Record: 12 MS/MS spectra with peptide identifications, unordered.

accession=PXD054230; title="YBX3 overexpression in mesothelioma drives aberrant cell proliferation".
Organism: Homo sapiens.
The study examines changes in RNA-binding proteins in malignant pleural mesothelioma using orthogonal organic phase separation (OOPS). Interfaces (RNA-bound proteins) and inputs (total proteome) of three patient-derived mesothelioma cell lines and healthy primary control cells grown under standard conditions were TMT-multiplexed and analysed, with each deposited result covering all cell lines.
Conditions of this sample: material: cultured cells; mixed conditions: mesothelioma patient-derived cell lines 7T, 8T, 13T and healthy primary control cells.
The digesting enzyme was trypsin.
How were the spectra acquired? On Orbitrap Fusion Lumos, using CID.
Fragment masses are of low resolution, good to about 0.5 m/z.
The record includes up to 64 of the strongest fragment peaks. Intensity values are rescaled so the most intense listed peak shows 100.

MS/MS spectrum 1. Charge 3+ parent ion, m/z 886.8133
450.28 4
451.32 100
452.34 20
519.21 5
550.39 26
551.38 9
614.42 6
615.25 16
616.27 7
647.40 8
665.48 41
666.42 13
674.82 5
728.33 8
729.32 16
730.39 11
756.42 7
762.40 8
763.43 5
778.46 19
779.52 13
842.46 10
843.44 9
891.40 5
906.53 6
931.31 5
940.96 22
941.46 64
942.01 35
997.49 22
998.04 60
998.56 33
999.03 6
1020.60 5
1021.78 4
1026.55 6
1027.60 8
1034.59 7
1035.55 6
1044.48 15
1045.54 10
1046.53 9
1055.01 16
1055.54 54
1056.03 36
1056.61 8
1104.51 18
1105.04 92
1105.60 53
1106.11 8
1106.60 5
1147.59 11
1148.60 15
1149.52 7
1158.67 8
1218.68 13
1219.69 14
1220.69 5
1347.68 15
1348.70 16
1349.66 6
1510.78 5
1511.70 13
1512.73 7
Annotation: 451.32 is y(1); 550.39 is y(2); 665.48 is y(3); 778.46 is y(4); 1020.60 is y(6); 1148.60 is y(7); 1511.70 is y(10); 519.21 is b(2); 906.53 is b(5); 1034.59 is b(6); 1147.59 is b(7); 1218.68 is b(8); 1347.68 is b(9); 674.82 is b(9)++; 1510.78 is b(10); 997.49 is b(14)++; 1055.01 is b(15)++; 1105.04 is b(16)++; 940.96 is b(13)++ or y(13)++; 452.34 is y(1) iso1; 551.38 is y(2) iso1; 666.42 is y(3) iso1; 1149.52 is y(7) iso1; 1512.73 is y(10) iso1
Top hit: [+304.2071]-DVMQQQLAEYQELLDVK[+304.2071]
Assignment confidence: very high

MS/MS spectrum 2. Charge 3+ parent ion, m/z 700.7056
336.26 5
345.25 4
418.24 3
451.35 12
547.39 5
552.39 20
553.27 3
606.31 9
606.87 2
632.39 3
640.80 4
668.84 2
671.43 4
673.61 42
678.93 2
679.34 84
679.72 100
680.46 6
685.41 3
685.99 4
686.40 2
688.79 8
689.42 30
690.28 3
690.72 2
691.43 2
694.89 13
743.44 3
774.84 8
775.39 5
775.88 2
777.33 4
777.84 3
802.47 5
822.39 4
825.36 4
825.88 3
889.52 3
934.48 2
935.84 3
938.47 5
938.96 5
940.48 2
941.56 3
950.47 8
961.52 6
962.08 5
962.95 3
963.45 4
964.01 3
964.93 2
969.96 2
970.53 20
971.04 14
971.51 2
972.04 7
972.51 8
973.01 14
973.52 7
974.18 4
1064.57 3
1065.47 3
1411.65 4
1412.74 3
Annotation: 451.35 is y(1); 552.39 is y(2); 689.42 is y(3); 345.25 is y(3)++; 802.47 is y(4); 889.52 is y(5); 777.33 is y(11)++; 418.24 is b(1); 547.39 is b(2); 822.39 is b(5); 950.47 is b(6); 1064.57 is b(7); 1411.65 is b(10); 774.84 is b(11)++; 671.43 is y(3)-H2O; 606.31 is b(8)++ or a(3); 694.89 is precursor-H2O+++; 553.27 is y(2) iso1; 690.28 is y(3) iso1; 1065.47 is b(7) iso1; 1412.74 is b(10) iso1
Top hit: [+304.2071]-LESGMQNM[+15.9949]SIHTK[+304.2071]
Assignment confidence: very high

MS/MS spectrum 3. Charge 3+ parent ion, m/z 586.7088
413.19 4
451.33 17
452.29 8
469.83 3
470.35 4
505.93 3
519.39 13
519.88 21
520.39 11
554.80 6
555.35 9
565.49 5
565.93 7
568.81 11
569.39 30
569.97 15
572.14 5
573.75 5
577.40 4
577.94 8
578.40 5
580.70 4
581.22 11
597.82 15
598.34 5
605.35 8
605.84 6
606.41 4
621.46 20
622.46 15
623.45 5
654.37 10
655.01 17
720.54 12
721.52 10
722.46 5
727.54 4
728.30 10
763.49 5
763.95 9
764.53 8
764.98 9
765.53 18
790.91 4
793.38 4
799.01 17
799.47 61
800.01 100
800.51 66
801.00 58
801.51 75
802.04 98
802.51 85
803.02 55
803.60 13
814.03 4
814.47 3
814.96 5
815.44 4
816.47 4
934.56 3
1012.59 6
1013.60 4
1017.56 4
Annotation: 451.33 is y(3); 621.46 is y(5); 720.54 is y(6); 934.56 is y(8); 519.88 is b(4)++; 569.39 is b(5)++; 597.82 is b(6)++; 654.37 is b(7)++
Top hit: [+304.2071]-SK[+304.2071]TIVGLLYR
Assignment confidence: high

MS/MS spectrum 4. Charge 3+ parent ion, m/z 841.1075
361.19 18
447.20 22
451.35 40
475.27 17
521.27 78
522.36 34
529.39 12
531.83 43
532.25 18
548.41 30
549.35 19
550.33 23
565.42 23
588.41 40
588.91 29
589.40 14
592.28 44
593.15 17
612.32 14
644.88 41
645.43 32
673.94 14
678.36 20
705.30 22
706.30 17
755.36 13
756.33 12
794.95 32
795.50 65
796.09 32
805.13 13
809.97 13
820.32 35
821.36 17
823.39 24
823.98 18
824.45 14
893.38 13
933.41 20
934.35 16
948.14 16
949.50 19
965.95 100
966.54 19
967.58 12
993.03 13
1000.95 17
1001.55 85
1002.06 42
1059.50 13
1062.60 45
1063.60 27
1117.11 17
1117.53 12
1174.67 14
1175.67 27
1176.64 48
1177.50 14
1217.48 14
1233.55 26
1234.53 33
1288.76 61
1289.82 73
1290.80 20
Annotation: 361.19 is y(3); 521.27 is y(4); 592.28 is y(5); 705.30 is y(6); 820.32 is y(7); 933.41 is y(8); 1176.64 is y(10); 588.91 is y(10)++; 1233.55 is y(11); 1059.50 is y(19)++; 949.50 is b(6); 1175.67 is b(8); 1288.76 is b(9); 794.95 is b(12)++; 1001.55 is b(16)++; 531.83 is y(9)++ or b(7)++; 965.95 is y(17)++ or b(15)++; 1062.60 is b(7) or y(9); 522.36 is y(4) iso1; 593.15 is y(5) iso1; 821.36 is y(7) iso1; 1177.50 is y(10) iso1
Top hit: [+304.2071]-VTSEDLILIGNELDLAC[+57.0215]GER
Assignment confidence: very high

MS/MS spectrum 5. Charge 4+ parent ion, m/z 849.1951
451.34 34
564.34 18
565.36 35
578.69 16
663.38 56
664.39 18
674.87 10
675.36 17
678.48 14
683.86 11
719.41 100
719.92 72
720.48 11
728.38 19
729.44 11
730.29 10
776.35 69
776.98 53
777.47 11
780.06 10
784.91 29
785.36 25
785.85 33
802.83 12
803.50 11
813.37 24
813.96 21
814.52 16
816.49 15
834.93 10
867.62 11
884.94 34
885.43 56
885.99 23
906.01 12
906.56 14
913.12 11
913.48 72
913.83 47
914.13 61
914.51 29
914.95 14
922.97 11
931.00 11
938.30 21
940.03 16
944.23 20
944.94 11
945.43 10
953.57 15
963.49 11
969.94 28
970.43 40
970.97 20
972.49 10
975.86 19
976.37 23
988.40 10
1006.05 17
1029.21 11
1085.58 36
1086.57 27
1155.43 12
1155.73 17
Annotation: 451.34 is y(1); 565.36 is y(2); 678.48 is y(3); 953.57 is y(5); 885.43 is y(12)++; 913.48 is y(13)++; 969.94 is y(14)++; 663.38 is b(3); 972.49 is b(6); 1085.58 is b(7); 784.91 is b(12)++; 813.37 is b(13)++; 1155.43 is y(18)++ or b(19)-H2O++; 664.39 is b(3) iso1; 1086.57 is b(7) iso1
Top hit: [+304.2071]-ETQPPDLPTTALGGC[+57.0215]PSDWIQFLNK[+304.2071]
Assignment confidence: very high

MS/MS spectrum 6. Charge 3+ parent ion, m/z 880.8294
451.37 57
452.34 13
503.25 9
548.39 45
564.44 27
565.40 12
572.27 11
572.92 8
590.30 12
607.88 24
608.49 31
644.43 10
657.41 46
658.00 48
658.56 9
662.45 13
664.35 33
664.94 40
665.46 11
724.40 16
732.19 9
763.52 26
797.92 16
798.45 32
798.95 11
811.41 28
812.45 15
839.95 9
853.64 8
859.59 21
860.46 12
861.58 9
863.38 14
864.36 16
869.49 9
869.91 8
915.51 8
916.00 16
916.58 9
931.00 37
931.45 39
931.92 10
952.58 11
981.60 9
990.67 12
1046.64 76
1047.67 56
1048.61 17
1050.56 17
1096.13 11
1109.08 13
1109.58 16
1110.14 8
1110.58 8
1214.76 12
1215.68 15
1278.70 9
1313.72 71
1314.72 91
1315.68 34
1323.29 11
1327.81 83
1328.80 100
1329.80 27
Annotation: 451.37 is y(1); 564.44 is y(2); 724.40 is y(3); 811.41 is y(4); 1313.72 is y(8); 657.41 is y(8)++; 797.92 is y(11)++; 644.43 is b(3); 1046.64 is b(7); 1214.76 is b(9); 607.88 is b(9)++; 1327.81 is b(10); 664.35 is b(10)++; 916.00 is b(14)++; 853.64 is y(12)-H2O++; 452.34 is y(1) iso1; 565.40 is y(2) iso1; 812.45 is y(4) iso1; 1047.67 is b(7) iso1
Top hit: [+304.2071]-ILIDTGEPAIPEYISC[+57.0215]LK[+304.2071]
Assignment confidence: very high

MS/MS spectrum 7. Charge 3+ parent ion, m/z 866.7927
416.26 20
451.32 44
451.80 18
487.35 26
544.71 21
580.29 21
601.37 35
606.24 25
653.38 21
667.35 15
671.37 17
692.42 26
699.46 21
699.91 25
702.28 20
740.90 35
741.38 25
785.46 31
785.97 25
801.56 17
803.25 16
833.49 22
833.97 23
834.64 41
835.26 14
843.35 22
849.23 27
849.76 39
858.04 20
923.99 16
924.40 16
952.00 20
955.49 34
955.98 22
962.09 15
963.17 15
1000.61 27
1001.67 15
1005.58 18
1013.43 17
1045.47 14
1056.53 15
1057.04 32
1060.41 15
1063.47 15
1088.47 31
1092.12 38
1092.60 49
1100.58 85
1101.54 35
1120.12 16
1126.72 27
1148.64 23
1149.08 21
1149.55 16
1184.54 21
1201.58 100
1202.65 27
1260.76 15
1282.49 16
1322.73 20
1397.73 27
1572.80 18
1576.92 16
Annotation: 416.26 is y(4); 487.35 is y(5); 671.37 is y(7); 1100.58 is y(12); 1397.73 is y(15); 699.46 is y(15)++; 849.23 is y(18)++; 702.28 is b(5); 1088.47 is b(9); 1201.58 is b(10); 601.37 is b(10)++; 1057.04 is b(20)++; 1092.12 is b(21)++; 1148.64 is b(22)++; 653.38 is y(7)-H2O; 740.90 is b(13)-H2O++; 833.97 is b(15)-H2O++; 955.49 is b(18)-H2O++; 843.35 is y(9) or b(15)++; 1184.54 is b(23)++ or b(10)-NH3; 1101.54 is y(12) iso1; 1202.65 is b(10) iso1
Top hit: [+304.2071]-ADGGPEAGELPSIGEATAALALAGR
Assignment confidence: high

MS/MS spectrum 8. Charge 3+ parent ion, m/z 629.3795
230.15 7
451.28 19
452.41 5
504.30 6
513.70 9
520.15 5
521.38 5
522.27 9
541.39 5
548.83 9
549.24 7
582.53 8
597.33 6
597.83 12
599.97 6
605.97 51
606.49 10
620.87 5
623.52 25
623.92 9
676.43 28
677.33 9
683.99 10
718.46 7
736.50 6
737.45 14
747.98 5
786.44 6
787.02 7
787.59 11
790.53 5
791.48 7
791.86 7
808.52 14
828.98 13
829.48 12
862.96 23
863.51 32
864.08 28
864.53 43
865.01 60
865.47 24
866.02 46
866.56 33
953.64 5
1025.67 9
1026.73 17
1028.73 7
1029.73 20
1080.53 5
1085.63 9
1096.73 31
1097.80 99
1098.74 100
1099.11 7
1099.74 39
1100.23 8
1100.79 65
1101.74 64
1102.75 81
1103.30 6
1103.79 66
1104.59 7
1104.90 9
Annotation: 451.28 is y(1); 676.43 is y(3); 790.53 is y(4); 683.99 is y(7)++; 747.98 is y(8)++; 520.15 is b(2); 1096.73 is b(5); 548.83 is b(5)++; 605.97 is b(6)++; 718.46 is b(8)++; 623.52 is precursor-H2O+++; 452.41 is y(1) iso1; 677.33 is y(3) iso1
Top hit: [+304.2071]-SQGSK[+304.2071]NPQK[+304.2071]
Assignment confidence: high

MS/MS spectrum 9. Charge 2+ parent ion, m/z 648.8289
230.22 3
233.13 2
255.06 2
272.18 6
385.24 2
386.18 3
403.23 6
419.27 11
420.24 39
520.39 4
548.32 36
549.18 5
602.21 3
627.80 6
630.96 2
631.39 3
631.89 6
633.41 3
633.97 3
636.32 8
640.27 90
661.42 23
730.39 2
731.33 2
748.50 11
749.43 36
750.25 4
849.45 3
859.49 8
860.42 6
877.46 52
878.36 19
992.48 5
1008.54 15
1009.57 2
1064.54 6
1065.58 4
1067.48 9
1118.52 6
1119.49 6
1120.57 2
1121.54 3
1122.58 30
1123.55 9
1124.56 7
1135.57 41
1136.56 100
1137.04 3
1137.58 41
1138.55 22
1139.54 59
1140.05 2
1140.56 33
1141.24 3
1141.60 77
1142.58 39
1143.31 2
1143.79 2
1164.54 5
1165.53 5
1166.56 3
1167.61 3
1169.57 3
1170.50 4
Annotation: 420.24 is y(3); 636.32 is y(5); 749.43 is y(6); 419.27 is b(1); 548.32 is b(2); 661.42 is b(3); 748.50 is b(4); 877.46 is b(5); 1008.54 is b(6); 1122.58 is b(7); 272.18 is y(2)-NH3; 403.23 is y(3)-NH3; 730.39 is b(4)-H2O; 859.49 is b(5)-H2O; 520.39 is a(2); 633.41 is a(3); 849.45 is a(5); 640.27 is precursor-H2O++; 549.18 is b(2) iso1; 750.25 is y(6) iso1; 1009.57 is b(6) iso1; 1123.55 is b(7) iso1
Top hit: [+304.2071]-NEISEMNR
Assignment confidence: very high

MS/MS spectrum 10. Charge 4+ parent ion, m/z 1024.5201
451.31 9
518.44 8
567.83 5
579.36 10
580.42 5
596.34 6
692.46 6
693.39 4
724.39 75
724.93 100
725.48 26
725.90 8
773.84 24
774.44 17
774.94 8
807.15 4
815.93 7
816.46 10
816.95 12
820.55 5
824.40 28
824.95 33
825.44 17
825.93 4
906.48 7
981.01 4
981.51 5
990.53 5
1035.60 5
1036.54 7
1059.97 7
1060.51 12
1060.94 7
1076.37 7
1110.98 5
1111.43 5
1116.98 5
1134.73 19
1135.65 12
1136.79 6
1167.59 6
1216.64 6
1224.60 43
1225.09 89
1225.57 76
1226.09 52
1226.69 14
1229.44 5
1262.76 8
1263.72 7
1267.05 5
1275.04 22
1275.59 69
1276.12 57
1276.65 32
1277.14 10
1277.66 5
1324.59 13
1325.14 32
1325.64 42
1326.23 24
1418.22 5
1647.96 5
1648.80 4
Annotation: 451.31 is y(1); 579.36 is y(2); 692.46 is y(3); 820.55 is y(4); 816.46 is y(11)++; 1060.51 is y(15)++; 1224.60 is y(18)++; 1275.59 is y(19)++; 1325.14 is y(20)++; 906.48 is b(5); 1035.60 is b(6); 518.44 is b(6)++; 1134.73 is b(7); 1262.76 is b(9); 724.39 is b(11)++; 773.84 is b(12)++; 1647.96 is b(13); 824.40 is b(13)++; 774.44 is b(4)-H2O; 1135.65 is b(7) iso1; 1263.72 is b(9) iso1; 1648.80 is b(13) iso1
Top hit: [+304.2071]-VLQFNEVGANAVTPMTPENFTSC[+57.0215]GFMQQIQK[+304.2071]
Assignment confidence: high

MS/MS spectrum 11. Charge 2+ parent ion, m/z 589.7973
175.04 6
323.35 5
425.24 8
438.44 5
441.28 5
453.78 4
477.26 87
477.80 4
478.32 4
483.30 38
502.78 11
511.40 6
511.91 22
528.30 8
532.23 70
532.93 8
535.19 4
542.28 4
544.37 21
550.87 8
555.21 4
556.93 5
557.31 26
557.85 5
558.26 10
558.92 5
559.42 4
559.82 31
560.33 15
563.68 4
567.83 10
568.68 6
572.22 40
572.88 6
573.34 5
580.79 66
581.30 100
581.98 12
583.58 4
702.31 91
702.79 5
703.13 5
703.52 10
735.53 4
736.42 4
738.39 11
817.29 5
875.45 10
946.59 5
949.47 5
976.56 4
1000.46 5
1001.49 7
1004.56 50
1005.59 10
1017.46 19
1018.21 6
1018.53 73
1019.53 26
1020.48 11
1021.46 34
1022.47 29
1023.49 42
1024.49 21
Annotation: 175.04 is y(1); 441.28 is y(3); 555.21 is y(4); 702.31 is y(5); 817.29 is y(6); 477.26 is b(2); 738.39 is b(4); 875.45 is b(5); 1004.56 is b(6); 502.78 is b(6)++; 976.56 is a(6); 580.79 is precursor-H2O++; 1005.59 is b(6) iso1
Top hit: [+304.2071]-GDFNHER
Assignment confidence: very high

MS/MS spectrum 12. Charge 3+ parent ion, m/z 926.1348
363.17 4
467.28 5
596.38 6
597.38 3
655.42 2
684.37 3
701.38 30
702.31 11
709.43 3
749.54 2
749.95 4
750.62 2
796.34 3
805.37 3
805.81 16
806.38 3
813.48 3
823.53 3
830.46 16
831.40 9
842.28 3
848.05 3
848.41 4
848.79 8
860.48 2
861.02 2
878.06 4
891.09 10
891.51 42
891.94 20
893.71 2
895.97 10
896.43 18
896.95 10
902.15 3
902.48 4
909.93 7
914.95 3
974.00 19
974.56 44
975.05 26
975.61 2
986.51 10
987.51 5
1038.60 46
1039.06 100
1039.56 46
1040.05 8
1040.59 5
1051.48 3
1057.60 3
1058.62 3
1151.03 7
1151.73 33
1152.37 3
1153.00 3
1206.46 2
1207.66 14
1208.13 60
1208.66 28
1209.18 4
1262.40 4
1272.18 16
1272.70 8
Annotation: 363.17 is y(3); 701.38 is y(6); 830.46 is y(7); 986.51 is y(8); 1057.60 is y(9); 709.43 is b(3); 860.48 is b(12)++; 896.43 is b(13)++; 974.00 is b(14)++; 1038.60 is b(15)++; 1207.66 is b(18)++; 684.37 is y(6)-NH3; 702.31 is y(6) iso1; 831.40 is y(7) iso1; 987.51 is y(8) iso1
Top hit: [+304.2071]-EFQSPLILDEDQAREPQLQES
Assignment confidence: high